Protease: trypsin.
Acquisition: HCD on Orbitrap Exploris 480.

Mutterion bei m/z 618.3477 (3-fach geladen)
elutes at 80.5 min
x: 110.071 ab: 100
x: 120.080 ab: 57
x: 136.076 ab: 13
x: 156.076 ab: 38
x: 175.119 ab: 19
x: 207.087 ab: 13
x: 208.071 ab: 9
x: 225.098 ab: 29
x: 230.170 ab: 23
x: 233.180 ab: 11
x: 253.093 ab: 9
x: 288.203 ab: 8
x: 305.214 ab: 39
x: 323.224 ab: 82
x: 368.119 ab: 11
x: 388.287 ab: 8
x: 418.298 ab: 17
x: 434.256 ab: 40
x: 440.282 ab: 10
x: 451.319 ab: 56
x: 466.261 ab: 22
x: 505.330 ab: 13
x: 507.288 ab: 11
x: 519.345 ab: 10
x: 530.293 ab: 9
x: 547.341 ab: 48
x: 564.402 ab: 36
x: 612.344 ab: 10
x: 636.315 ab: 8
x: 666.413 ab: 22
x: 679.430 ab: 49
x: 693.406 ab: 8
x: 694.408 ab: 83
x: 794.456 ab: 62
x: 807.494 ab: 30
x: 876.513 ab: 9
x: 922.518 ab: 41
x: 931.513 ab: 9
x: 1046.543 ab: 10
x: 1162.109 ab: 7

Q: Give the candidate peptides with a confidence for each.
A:
  [+304.2071]-ELFLDHN[+0.9840]DLK[+304.2071] (0.99)

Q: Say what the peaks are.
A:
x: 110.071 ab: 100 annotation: imm(H)
x: 120.080 ab: 57 annotation: imm(F)
x: 136.076 ab: 13 annotation: ?
x: 156.076 ab: 38 annotation: ?
x: 175.119 ab: 19 annotation: ?
x: 207.087 ab: 13 annotation: ?
x: 208.071 ab: 9 annotation: ?
x: 225.098 ab: 29 annotation: int DH-28
x: 230.170 ab: 23 annotation: ?
x: 233.180 ab: 11 annotation: ?
x: 253.093 ab: 9 annotation: int DH
x: 288.203 ab: 8 annotation: ?
x: 305.214 ab: 39 annotation: cleaved tag
x: 323.224 ab: 82 annotation: ?
x: 368.119 ab: 11 annotation: int DHN[+0.9840]
x: 388.287 ab: 8 annotation: ?
x: 418.298 ab: 17 annotation: ?
x: 434.256 ab: 40 annotation: b1
x: 440.282 ab: 10 annotation: ?
x: 451.319 ab: 56 annotation: y1
x: 466.261 ab: 22 annotation: y5^2
x: 505.330 ab: 13 annotation: ?
x: 507.288 ab: 11 annotation: ?
x: 519.345 ab: 10 annotation: a2
x: 530.293 ab: 9 annotation: b6^2
x: 547.341 ab: 48 annotation: b2
x: 564.402 ab: 36 annotation: y2
x: 612.344 ab: 10 annotation: prec-18^3
x: 636.315 ab: 8 annotation: b8-18^2
x: 666.413 ab: 22 annotation: a3
x: 679.430 ab: 49 annotation: y3
x: 693.406 ab: 8 annotation: ?
x: 694.408 ab: 83 annotation: b3
x: 794.456 ab: 62 annotation: y4
x: 807.494 ab: 30 annotation: b4
x: 876.513 ab: 9 annotation: ?
x: 922.518 ab: 41 annotation: b5
x: 931.513 ab: 9 annotation: y5
x: 1046.543 ab: 10 annotation: y6
x: 1162.109 ab: 7 annotation: ?

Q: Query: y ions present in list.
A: y1, y2, y3, y4, y5 and y6.

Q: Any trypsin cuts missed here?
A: No, none.

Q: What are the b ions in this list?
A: b1, b2, b3, b4, b5 and b6.

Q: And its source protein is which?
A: Extracellular matrix protein 2 (ECM2, O94769), residues 612 to 621.